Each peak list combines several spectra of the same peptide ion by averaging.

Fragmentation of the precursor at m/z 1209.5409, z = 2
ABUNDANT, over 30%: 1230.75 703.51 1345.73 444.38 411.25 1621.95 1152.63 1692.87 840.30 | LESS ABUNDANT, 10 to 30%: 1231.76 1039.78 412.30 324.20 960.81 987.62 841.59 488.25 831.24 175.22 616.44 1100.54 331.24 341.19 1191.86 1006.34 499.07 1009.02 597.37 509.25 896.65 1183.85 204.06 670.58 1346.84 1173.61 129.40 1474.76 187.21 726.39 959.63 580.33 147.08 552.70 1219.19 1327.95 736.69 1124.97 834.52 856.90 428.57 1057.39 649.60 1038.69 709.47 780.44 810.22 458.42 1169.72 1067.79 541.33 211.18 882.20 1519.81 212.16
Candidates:
* NPEANAEAFEN[Deamidated]GWFHSGDLGVR - 0.99
Mods: deamidation on N11 | Elemental formula: C106H148N30O36 | Share of listed intensity explained: 51% | Backbone bonds with an ion: 17 of 21 | Residues whose order the peaks leave open: N5-A6, F14-H15, G17-D18, G20-V21
Annotation: 1230.75 y(11) | 703.51 y(7) | 1345.73 y(12) | 444.38 y(4) | 1621.95 y(14) | 1152.63 y(21) 2+ | 1692.87 y(15) | 1231.76 y(11) 13C | 1039.78 y(19) 2+ | 412.30 b(4) | 324.20 b(3)-NH3 | 987.62 y(9) | 175.22 y(1) | 616.44 y(6) | 331.24 y(3) | 341.19 b(3) | 597.37 b(6) | 509.25 b(5)-NH3 | 1346.84 y(12) 13C | 1173.61 y(10) | 1474.76 y(13) | 726.39 b(7) | 580.33 b(6)-NH3 | 709.47 b(7)-NH3 | 780.44 b(8)-NH3 | 541.33 y(5)-H2O | 212.16 b(2)

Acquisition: Material from Zea mays was analysed. Spectra were acquired by HCD fragmentation. MS2 resolution: low (0.5 m/z tolerance).